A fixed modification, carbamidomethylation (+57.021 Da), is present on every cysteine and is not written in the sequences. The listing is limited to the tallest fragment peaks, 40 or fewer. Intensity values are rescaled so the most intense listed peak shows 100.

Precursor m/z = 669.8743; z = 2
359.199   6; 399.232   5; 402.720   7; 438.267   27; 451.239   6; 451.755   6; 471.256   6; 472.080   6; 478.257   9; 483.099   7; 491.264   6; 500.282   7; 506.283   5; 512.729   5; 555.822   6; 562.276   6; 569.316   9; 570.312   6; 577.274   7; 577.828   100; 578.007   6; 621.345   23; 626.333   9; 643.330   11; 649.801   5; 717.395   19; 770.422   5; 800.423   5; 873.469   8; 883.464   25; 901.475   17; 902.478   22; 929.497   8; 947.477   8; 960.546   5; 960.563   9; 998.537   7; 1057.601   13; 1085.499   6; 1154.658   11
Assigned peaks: 438.27 is y4, 960.56 is y9, 1057.60 is y10, 1154.66 is y11, 577.83 is y11(2+), 621.35 is y12(2+), 800.42 is b8, 901.48 is b9, 451.24 is b9(2+), 998.54 is b10, 569.32 is y11-NH3(2+), 883.46 is b9-H2O, 491.26 is b10-NH3(2+)
Leading candidate: PSPPPRPATPPPK (confidence 99%)
Mods: none
Elemental formula: C62H99N17O16
Monoisotopic mass: 1337.7456 Da
Error: -8.6 ppm
Explained intensity: 55%
Cleavages seen: 7 of 12
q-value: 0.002
Precursor neutral mass: 1337.734 Da

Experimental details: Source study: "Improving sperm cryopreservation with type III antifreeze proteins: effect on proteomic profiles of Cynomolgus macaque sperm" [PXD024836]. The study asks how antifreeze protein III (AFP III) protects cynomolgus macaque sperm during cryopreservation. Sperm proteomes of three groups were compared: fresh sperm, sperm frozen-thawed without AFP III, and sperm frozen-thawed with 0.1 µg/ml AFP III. Sample conditions: organism: Macaca fascicularis; material: sperm. The proteins were cleaved with trypsin. The measurements were made on timsTOF Pro.